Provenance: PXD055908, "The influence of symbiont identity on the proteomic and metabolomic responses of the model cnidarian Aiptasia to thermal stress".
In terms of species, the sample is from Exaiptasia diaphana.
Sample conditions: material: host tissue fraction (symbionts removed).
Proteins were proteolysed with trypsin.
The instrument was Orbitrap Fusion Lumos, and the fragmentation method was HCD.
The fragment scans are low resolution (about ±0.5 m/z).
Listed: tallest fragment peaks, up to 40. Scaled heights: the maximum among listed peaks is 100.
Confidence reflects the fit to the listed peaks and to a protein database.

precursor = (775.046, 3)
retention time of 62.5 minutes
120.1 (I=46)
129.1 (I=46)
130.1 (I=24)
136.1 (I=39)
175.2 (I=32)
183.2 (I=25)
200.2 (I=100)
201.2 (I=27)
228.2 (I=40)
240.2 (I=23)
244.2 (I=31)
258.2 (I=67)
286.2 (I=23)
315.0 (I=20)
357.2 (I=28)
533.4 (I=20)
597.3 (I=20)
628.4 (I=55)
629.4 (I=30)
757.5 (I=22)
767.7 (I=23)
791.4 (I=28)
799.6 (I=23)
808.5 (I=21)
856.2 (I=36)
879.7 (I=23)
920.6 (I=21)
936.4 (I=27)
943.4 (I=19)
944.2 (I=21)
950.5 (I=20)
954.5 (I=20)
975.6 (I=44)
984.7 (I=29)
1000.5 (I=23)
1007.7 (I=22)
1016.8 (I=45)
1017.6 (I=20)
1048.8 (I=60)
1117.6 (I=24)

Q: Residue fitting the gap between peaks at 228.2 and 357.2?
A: Taking the difference yields 129.0, in agreement with glutamate (E), residue mass 129.0.

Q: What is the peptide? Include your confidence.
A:
1. NLEQQLEEFKKQLEDEM(+15.99)R, probability 99%

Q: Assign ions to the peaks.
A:
- F immonium, 120.1
- y1, 175.2
- a2, 200.2
- b2, 228.2
- b3, 357.2
- y9 2+, 597.3
- y6-NH3, 791.4
- y12 2+, 799.6
- y6, 808.5
- y13 2+, 856.2
- b14 2+, 879.7
- y7, 936.4
- y16 2+, 1048.8

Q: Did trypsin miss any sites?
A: The chain stayed uncut after K10 and K11, which makes 2.

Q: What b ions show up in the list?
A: b2, b3 and b14.